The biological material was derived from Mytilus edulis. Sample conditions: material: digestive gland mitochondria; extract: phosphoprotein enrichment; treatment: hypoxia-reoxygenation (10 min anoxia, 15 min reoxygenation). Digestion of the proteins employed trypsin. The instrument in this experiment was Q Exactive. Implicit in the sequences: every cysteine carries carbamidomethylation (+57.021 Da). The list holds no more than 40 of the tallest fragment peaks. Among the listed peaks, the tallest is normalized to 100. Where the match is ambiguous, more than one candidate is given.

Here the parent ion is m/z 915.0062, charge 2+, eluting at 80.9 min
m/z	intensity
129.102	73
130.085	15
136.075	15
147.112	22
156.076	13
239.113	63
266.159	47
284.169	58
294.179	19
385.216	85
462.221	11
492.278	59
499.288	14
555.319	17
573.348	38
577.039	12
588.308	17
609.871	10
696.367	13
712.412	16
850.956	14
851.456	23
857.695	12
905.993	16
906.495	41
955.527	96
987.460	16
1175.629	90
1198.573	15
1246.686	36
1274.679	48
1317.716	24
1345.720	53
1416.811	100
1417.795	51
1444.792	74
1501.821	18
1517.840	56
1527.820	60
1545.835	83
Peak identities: 147.112 y1 +K, 284.169 y2 +H, 385.216 y3 +T, 555.319 y5 +AV, 573.348 b5, 955.527 b9, 1175.629 b11 +YG, 588.308 b11++, 1274.679 b12 +V, 1345.720 b13 +A, 1444.792 b14 +V, 1545.835 b15 +T, 129.102 y1-H2O, 130.085 y1-NH3, 266.159 y2-H2O, 1527.820 b15-H2O, 1246.686 a12, 1317.716 a13, 1517.840 a15, 905.993 p-H2O++, 906.495 p-NH3++, 239.113 int(TH), 136.075 imm(Y)
Match: GLVFRPIGDYGVAVTHK
Probability correct: 0.99
Molecular formula: C85H133N23O22; Calculated mass: 1827.9996 Da; Explained intensity: 73%; Measured neutral mass: 1827.998 Da